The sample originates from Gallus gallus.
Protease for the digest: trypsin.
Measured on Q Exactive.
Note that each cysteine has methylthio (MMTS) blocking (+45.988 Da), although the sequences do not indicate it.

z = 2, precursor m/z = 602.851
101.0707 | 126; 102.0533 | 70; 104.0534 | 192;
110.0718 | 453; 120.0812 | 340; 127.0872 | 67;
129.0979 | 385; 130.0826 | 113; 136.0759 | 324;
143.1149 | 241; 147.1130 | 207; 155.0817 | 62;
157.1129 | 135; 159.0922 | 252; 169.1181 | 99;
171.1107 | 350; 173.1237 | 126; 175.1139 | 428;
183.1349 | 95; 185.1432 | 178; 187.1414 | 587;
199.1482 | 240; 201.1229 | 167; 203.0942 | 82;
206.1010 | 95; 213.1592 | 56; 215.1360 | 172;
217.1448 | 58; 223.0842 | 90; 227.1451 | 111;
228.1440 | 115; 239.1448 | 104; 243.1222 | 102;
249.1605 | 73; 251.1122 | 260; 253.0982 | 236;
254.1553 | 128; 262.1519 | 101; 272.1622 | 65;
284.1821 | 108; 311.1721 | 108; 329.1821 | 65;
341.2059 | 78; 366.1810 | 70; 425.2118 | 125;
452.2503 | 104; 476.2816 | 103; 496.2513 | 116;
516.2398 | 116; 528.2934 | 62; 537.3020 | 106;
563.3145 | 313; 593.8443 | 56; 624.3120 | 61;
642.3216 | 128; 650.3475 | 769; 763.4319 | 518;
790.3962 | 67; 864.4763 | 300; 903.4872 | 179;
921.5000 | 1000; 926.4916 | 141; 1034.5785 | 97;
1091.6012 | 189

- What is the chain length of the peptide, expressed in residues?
  Number of residues: 12.

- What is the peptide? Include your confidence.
  LGLGTLSSSLTR
Assignment confidence: 0.99
Also possible: nothing close

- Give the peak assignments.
  476.2816 = y4, 563.3145 = y5, 650.3475 = y6, 763.4319 = y7, 864.4763 = y8, 921.5000 = y9, 1034.5785 = y10, 1091.6012 = y11, 171.1107 = b2, 903.4872 = y9-H2O, 452.2503 = y9-H2O^2, 537.3020 = y11-H2O^2, 593.8443 = p-H2O^2, 272.1622 = LGT internal, 329.1821 = GLGT internal

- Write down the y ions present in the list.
  y4, y5, y6, y7, y8, y9, y10 and y11.